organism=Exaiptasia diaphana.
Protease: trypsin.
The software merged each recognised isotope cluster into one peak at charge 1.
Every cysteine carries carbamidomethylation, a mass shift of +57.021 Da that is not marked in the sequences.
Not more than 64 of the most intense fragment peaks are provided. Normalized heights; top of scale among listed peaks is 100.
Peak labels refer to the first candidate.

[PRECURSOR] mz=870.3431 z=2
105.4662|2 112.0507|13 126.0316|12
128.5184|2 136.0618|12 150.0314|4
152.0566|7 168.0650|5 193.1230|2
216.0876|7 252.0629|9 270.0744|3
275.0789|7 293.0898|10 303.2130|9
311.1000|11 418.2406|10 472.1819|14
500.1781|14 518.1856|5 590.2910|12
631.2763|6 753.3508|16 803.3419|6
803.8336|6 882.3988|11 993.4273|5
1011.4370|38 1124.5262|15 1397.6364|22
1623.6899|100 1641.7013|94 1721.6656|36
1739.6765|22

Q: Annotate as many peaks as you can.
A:
303.2130,y2 +RK
418.2406,y3 +D
590.2910,y5 +GD
753.3508,y6 +Y
882.3988,y7 +E
1011.4370,y8 +E
1124.5262,y9 +I
993.4273,y8-18
1397.6364,y12-98
518.1856,b5-98
631.2763,b6-98
1739.6765,p

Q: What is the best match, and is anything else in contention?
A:
1) EDGS[+79.9663]FIEEYGDDRK (prob. 99%)

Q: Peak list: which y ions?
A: y2, y3, y5, y6, y7, y8 and y9.

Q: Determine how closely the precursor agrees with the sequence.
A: The theoretical value, m/z 870.3434, yields a relative error of -0.4 ppm.